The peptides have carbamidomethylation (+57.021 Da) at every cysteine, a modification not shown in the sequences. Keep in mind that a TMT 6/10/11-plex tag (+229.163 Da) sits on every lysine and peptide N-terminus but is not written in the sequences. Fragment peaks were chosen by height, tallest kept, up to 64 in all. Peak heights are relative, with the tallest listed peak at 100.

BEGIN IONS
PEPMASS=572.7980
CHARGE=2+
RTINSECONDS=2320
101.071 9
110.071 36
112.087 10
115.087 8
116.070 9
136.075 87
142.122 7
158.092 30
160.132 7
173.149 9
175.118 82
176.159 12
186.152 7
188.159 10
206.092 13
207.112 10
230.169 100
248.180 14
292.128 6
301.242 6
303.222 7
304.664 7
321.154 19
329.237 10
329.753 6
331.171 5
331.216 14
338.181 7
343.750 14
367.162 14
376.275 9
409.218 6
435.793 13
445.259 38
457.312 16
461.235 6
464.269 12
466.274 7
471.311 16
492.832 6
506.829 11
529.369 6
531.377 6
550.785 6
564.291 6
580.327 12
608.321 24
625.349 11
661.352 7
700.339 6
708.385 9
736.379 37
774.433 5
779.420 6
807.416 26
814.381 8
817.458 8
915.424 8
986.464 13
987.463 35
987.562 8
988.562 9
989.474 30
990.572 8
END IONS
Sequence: TNYQAYR (prob. 99%)
Modified residues: only the fixed ones | Formula: C48[13C]4H78N13[15N]O15 | Mass error: -5.3 ppm | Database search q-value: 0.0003 | Stretches of unproven order: none
Peak labels:
- 175.118: y1
- 338.181: y2
- 409.218: y3
- 700.339: y5
- 814.381: y6
- 331.216: b1
- 445.259: b2
- 608.321: b3
- 736.379: b4
- 807.416: b5
- 158.092: y1-NH3
- 321.154: y2-NH3
- 303.222: a1
- 580.327: a3
- 708.385: a4
- 779.420: a5
- 564.291: parent-NH3++
- 292.128: internal YQ
- 101.071: imm. Q
- 112.087: imm. R-NH3
- 136.075: imm. Y
- 230.169: intact tag

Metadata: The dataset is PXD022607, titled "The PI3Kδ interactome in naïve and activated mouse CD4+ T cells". Sample from Mus musculus. Affinity purification of biotin-tagged PI3K p110δ from primary mouse CD4+ T cells, compared with control purifications from BirA-only mice, identifies the p110δ interactome. Purifications from unstimulated and TCR-stimulated cells were compared, and the interactome of naïve CD4+ T cells was compared with that of IL-2-expanded T cell blasts. Three independent experiments were TMT10plex-labelled and pooled. Proteolytic enzyme: trypsin. Instrument: Q Exactive Plus, HCD.